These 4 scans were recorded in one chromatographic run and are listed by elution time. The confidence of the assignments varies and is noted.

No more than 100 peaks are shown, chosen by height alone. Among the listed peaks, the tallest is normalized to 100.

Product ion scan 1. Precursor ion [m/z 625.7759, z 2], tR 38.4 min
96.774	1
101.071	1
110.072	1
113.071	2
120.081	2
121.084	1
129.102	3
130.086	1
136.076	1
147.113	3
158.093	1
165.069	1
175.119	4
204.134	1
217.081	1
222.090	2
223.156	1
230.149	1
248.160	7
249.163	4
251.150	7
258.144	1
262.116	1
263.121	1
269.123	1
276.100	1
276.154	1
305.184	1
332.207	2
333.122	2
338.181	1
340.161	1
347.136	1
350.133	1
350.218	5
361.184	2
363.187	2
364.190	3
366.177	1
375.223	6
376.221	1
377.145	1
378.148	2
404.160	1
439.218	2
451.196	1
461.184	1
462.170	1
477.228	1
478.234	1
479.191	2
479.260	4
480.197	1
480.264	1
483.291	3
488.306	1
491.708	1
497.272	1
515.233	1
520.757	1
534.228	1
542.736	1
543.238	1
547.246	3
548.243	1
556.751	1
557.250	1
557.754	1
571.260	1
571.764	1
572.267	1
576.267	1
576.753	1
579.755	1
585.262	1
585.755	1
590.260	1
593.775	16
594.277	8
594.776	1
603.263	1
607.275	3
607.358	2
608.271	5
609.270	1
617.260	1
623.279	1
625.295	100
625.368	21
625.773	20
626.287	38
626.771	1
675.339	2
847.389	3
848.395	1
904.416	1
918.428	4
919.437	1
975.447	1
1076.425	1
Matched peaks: 175.119 = y1; 361.184 = y3; 547.246 = y5; 675.339 = y6; 338.181 = y6^2; 847.389 = y8; 918.428 = y9; 333.122 = b2; 404.160 = b3; 461.184 = b4; 1076.425 = b10; 158.093 = y1-NH3; 451.196 = y9-NH3^2; 515.233 = y10-NH3^2; 269.123 = b2-CH4SO; 340.161 = b3-CH4SO; 593.775 = prec-CH4SO^2; 617.260 = prec-NH3^2; 625.773 = prec^2; 101.071 = Q immonium; 594.277 = prec-CH4SO^2+i; 594.776 = prec-CH4SO^2+2i; 848.395 = y8+i; 919.437 = y9+i
Sequence: [Carbamidomethyl]-M[Oxidation]QAGDKGEADR, probability 0.90
Precursor mass error: +1.2 ppm
Explained intensity: 22%
Backbone bonds with an ion: 7 of 10

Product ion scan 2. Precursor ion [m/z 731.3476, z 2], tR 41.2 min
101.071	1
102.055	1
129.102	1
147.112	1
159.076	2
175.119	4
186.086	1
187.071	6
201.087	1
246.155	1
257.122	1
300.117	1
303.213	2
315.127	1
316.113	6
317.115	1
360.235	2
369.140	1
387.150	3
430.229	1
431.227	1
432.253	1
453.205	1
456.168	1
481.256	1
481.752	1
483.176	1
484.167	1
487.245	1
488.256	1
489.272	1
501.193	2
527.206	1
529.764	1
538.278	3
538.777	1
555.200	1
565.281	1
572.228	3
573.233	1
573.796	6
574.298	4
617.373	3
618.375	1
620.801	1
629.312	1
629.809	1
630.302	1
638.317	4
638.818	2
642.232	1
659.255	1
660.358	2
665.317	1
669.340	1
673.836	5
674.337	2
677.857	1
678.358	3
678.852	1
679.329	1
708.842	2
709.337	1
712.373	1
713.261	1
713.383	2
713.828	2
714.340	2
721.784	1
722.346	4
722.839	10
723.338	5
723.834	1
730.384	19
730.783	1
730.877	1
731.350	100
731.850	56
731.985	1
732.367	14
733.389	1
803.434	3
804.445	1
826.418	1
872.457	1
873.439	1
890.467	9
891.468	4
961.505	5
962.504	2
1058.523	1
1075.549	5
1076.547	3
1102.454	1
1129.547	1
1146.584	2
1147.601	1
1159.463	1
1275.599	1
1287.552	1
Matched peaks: 175.119 = y1; 360.235 = y2; 489.272 = y3; 617.373 = y4; 803.434 = y6; 890.467 = y7; 961.505 = y8; 481.256 = y8^2; 1075.549 = y9; 538.278 = y9^2; 1146.584 = y10; 573.796 = y10^2; 638.317 = y11^2; 673.836 = y12^2; 187.071 = b2; 316.113 = b3; 387.150 = b4; 501.193 = b5; 572.228 = b6; 1102.454 = b11; 872.457 = y7-H2O; 873.439 = y7-NH3; 1058.523 = y9-NH3; 529.764 = y9-NH3^2; 1129.547 = y10-NH3; 565.281 = y10-NH3^2; 629.312 = y11-H2O^2; 665.317 = y12-NH3^2; 369.140 = b4-H2O; 484.167 = b5-NH3; 555.200 = b6-NH3; 642.232 = b7-NH3; 159.076 = a2; 722.346 = prec-H2O^2; 722.839 = prec-NH3^2; 731.350 = prec^2; 186.086 = internal AN; 201.087 = internal AE; 257.122 = internal ANA; 315.127 = internal EAN; 102.055 = E immonium; 317.115 = b3+i; 538.777 = y9^2+i; 573.233 = b6+i; 574.298 = y10^2+i; 618.375 = y4+i; 629.809 = y11-H2O^2+i; 638.818 = y11^2+i; 674.337 = y12^2+i; 723.338 = prec-NH3^2+i; 723.834 = prec-NH3^2+2i; 731.850 = prec^2+i; 804.445 = y6+i; 891.468 = y7+i; 962.504 = y8+i; 1076.547 = y9+i
Sequence: DAEANASADKEK[Carbamidomethyl]R, probability 0.50 / DAEANASADK[Carbamidomethyl]EKR, probability 0.20
Positional isomers that this scan does not fully resolve.

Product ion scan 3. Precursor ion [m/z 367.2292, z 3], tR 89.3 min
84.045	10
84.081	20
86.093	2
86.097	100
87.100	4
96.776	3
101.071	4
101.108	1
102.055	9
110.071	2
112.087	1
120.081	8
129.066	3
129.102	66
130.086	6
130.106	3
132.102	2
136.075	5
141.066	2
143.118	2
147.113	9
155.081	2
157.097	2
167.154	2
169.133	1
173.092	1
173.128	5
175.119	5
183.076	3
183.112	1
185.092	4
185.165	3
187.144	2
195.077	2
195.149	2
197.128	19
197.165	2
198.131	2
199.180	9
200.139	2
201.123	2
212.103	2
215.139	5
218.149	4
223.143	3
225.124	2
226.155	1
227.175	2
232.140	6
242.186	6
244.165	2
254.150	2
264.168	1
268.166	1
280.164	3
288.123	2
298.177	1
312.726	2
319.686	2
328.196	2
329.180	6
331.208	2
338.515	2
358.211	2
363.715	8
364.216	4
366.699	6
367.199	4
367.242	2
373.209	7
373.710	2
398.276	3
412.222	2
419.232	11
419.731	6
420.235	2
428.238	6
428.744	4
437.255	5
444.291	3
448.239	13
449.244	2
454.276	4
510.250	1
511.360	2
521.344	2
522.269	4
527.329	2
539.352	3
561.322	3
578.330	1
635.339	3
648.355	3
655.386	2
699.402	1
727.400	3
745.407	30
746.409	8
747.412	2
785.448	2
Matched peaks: 147.113 = y1; 218.149 = y2; 448.239 = y4; 561.322 = y5; 648.355 = y6; 745.407 = y7; 373.209 = y7^2; 437.255 = y8^2; 227.175 = b2; 539.352 = b5; 129.102 = y1-H2O; 130.086 = y1-NH3; 200.139 = y2-H2O; 201.123 = y2-NH3; 329.180 = y3-H2O; 727.400 = y7-H2O; 169.133 = b3-H2O^2; 521.344 = b5-H2O; 199.180 = a2; 511.360 = a5; 280.164 = internal PSI-H2O; 298.177 = internal PSI; 84.081 = K-NH3 immonium; 86.097 = L/I immonium; 101.108 = K immonium; 87.100 = L/I immonium+i; 130.106 = y1-H2O+i; 373.710 = y7^2+i; 449.244 = y4+i; 746.409 = y7+i; 747.412 = y7+2i
Sequence: LLKPSITT[Formyl]AK, probability 0.45 / LLKPSIT[Formyl]TAK, probability 0.40
Positional isomers that this scan does not fully resolve.

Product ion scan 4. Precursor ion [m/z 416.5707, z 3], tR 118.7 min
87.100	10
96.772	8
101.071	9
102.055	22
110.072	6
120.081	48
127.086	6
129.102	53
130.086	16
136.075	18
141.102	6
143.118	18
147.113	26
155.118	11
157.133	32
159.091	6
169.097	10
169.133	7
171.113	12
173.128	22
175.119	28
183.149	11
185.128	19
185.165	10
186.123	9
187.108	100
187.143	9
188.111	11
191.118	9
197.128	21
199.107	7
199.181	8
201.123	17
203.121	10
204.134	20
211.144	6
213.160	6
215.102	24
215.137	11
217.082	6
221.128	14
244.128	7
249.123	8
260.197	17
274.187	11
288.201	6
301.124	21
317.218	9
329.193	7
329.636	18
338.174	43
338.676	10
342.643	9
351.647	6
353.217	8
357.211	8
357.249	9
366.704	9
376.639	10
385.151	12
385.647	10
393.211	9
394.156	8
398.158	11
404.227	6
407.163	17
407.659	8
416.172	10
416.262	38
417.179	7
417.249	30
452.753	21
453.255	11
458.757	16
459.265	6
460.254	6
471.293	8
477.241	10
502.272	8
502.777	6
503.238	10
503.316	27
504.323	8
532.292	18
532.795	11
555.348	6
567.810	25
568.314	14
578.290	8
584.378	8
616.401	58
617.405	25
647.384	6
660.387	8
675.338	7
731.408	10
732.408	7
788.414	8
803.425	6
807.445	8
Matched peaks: 147.113 = y1; 260.197 = y2; 187.143 = y3^2; 788.414 = y6; 458.757 = y7^2; 532.292 = y8^2; 567.810 = y9^2; 185.128 = b2; 129.102 = y1-H2O; 130.086 = y1-NH3; 157.133 = a2; 120.081 = F immonium; 532.795 = y8^2+i; 568.314 = y9^2+i
Sequence: LAFKDNE[Carbamidomethyl]LIK, probability 0.40 / LAFKD[Carbamidomethyl]NELIK, probability 0.25
Positional isomers that this scan does not fully resolve.

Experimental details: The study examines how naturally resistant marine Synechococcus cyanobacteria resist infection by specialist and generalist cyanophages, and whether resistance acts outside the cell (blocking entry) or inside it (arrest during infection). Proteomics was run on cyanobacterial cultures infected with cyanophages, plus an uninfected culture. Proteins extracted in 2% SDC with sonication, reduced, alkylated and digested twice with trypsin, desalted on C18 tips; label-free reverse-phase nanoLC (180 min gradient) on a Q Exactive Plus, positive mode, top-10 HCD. Sample details: organism: Synechococcus; treatment: cyanophage infection. Digest: trypsin. Fragmentation type: HCD.